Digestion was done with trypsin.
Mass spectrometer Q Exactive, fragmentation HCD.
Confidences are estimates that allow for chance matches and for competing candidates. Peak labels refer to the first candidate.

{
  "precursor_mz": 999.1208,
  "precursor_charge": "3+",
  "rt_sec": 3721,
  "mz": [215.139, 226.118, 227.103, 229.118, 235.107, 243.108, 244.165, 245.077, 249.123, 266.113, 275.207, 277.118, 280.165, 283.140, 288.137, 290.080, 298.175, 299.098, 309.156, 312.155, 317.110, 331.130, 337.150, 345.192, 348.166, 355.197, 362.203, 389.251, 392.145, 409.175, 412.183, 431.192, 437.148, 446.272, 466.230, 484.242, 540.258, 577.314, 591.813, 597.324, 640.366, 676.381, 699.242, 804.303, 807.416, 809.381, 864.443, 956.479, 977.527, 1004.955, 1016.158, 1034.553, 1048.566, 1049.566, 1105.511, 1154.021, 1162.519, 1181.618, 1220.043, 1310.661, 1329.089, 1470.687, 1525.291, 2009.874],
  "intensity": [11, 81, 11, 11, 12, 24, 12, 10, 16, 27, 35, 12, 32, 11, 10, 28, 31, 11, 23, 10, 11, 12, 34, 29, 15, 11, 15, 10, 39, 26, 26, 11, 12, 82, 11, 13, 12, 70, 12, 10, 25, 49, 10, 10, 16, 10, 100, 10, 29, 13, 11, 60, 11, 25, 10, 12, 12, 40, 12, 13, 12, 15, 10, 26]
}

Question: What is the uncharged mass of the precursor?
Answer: 2994.341 Da, the result of (m/z minus 1.00728) times 3.

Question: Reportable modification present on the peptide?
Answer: Modified: yes (carbamidomethylation on C15).

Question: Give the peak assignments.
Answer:
y(2) +KK	275.207
y(3) +N	389.251
y(4) +G	446.272
y(5) +M	577.314
y(6) +V	676.381
y(7) +M	807.416
y(8) +G	864.443
y(9) +L	977.527
y(10) +G	1034.553
y(11) +F	1181.618
y(12) +E	1310.661
y(13) +C[Carbamidomethyl]	1470.687
y(14)(2+) +F	809.381
y(17)(2+) +FED	1004.955
b(3) +GQG	243.108
b(6)-H2O	540.258
int(GPA)	226.118
int(ED)	245.077
int(FE-CO)	249.123
int(FE)	277.118
int(QGP)	283.140
int(GMV)	288.137
int(C[Carbamidomethyl]E)	290.080
int(DNS-H2O)	299.098
int(DNS)	317.110
int(FED)	392.145
int(PAFD)	431.192
int(FC[Carbamidomethyl]E)	437.148

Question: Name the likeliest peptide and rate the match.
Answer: GQGPAFDNSLFEDFC[Carbamidomethyl]EFGLGMVMGNKK 0.99

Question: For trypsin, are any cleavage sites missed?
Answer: Yes; the enzyme missed 1, after K26.

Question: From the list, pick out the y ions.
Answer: y2, y3, y4, y5, y6, y7, y8, y9, y10, y11, y12, y13, y14 and y17.

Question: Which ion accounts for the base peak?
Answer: m/z 864.443 is assigned as y(8), that is, the last 8 residues (GMVMGNKK), charge 1+.